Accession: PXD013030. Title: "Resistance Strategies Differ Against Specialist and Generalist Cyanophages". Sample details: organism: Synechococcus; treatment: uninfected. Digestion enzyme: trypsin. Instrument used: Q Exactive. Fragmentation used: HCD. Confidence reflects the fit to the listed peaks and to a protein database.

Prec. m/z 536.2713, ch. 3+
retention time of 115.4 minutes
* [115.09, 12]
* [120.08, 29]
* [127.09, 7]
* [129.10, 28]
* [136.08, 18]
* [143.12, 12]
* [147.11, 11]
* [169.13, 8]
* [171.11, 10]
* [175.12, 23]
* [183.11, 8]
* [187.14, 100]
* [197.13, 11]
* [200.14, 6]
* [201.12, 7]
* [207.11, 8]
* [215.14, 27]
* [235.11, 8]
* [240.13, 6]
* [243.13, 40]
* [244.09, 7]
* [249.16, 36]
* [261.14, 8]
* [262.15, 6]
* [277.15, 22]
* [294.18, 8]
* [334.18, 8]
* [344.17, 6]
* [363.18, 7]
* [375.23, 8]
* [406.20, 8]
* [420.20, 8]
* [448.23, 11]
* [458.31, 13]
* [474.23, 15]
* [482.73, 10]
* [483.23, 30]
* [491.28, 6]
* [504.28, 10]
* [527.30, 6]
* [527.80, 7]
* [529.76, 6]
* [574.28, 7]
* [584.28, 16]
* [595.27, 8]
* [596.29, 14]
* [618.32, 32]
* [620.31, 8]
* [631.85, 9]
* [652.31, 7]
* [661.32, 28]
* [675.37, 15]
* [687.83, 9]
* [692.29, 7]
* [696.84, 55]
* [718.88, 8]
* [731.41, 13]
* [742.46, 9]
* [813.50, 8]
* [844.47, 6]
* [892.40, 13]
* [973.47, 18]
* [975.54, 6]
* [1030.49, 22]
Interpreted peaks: 187.14 a2, 696.84 y13++, 661.32 y12++, 215.14 b2, 175.12 y1, 1030.49 y9, 973.47 y8, 584.28 y10++, 197.13 b2-H2O, 448.23 y3, 687.83 y13-H2O++, 363.18 internal APGH, 652.31 y12-H2O++, 344.17 y2-NH3
Top hit: TIAPGHGPAIEDSWR (prob. 99%)
PTMs: none
Chemical formula: C71H107N21O22
Precursor mass error: +1.3 ppm
Matched intensity: 36%
Bond coverage: 7 of 14
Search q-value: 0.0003
Order not shown by the fragments: T1-I2, P4-G5, P8-D12, S13-W14